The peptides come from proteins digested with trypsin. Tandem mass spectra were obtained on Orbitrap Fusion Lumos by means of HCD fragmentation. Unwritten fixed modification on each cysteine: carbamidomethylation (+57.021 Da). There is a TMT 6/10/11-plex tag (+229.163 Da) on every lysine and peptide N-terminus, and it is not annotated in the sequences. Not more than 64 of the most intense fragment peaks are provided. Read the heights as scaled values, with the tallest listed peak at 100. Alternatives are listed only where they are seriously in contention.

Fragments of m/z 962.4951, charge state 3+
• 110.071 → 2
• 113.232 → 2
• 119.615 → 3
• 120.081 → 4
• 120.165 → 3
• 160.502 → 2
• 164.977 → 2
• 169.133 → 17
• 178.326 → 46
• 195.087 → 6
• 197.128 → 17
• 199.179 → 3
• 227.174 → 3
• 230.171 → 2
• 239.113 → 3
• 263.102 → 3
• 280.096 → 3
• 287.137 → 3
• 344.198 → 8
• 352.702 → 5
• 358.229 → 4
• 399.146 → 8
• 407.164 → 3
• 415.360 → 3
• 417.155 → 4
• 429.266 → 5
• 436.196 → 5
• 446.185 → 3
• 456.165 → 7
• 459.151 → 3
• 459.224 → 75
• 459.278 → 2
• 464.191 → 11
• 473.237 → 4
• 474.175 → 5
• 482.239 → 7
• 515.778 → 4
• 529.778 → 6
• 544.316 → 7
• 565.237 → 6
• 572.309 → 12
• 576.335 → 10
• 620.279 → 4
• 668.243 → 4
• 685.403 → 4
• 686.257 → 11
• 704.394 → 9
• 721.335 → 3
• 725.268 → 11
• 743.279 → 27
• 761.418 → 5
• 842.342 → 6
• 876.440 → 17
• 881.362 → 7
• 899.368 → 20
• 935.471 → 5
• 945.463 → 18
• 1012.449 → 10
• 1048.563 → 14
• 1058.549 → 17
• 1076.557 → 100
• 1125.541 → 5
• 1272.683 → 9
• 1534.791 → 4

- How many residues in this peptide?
  A total of 25 residues.

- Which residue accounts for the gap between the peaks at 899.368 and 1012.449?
  The match is leucine or isoleucine (L/I): gap 113.081, residue mass 113.084.

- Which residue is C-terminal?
  Cysteine, written C.

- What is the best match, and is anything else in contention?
  QAFQGDSIPVFDLLILGVGPDGHTC
ID confidence: 0.99

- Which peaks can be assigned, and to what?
  b(8) (1076.557), int(PVFD) (459.224), y(7) (743.279), y(9) (899.368), b(7)-H2O (945.463), b(6) (876.440), b(8)-H2O (1058.549), int(PV-CO) (169.133), int(PV) (197.128), a(8) (1048.563), int(PVFDL) (572.309), y(6) (686.257), y(7)-H2O (725.268), b(3) (576.335), y(10) (1012.449), b(4) (704.394), b(10) (1272.683), y(3)-H2O (399.146), int(PVF) (344.198), y(9)-H2O (881.362), y(4)-H2O (456.165), int(GH) (195.087), y(8) (842.342), y(4) (474.175), b(2) (429.266), b(5) (761.418), y(11) (1125.541), y(6)-H2O (668.243), b(1) (358.229), y(3) (417.155), immonium F (120.081), int(HT) (239.113), int(PDGH) (407.164), y(2) (280.096), int(LL) (227.174), int(FD) (263.102), int(LL-CO) (199.179), whole tag (230.171), immonium H (110.071)

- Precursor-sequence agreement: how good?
  Against the calculated m/z of 962.4950, the error is +0.1 ppm.

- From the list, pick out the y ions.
  y2, y3, y4, y6, y7, y8, y9, y10 and y11.

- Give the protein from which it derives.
  6-phosphogluconolactonase (PGLS, O95336), residues 132 to 156.